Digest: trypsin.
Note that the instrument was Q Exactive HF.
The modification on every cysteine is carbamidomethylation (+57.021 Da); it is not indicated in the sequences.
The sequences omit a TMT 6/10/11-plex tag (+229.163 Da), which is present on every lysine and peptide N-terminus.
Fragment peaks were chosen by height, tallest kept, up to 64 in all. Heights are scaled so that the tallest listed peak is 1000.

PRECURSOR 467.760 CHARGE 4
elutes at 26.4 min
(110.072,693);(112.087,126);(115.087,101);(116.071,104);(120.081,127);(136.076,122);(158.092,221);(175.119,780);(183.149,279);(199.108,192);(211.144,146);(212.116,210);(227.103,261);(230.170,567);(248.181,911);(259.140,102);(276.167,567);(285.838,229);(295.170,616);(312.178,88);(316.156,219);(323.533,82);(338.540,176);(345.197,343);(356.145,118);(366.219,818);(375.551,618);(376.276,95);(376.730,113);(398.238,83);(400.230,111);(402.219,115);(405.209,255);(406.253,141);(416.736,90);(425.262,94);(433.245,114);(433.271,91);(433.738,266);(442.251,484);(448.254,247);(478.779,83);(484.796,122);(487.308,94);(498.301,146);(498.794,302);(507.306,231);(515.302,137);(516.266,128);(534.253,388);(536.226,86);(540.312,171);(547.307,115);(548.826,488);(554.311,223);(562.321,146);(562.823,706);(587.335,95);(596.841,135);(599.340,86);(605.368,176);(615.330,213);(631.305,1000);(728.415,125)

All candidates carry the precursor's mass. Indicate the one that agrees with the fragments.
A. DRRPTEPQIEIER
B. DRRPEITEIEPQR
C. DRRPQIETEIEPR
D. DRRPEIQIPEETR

D. A count of matched b and y ions gives 3 for A, 6 for B, 5 for C and 12 for D.

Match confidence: almost certain, 99%
Matched peaks: 175.119 y1, 276.167 y2, 405.209 y3, 534.253 y4, 631.305 y5, 316.156 y5^2, 345.197 b1, 442.251 b5^2, 295.170 b5^3, 498.794 b6^2, 562.823 b7^2, 375.551 b7^3, 158.092 y1-NH3, 259.140 y2-NH3, 433.245 b5-H2O^2, 433.738 b5-NH3^2, 554.311 b7-NH3^2, 183.149 int. IP-CO, 199.108 int. PE-CO, 211.144 int. IP, 227.103 int. PE, 356.145 int. PEE, 112.087 immonium R-NH3, 230.170 tag ion
Further peaks fit a co-eluting peptide: DNGVLLHIHR, 3+, precursor 468.28. Ions: 312.178 y2, 425.262 y3, 516.266 b3, 562.321 y4, 615.330 b4, 728.415 b5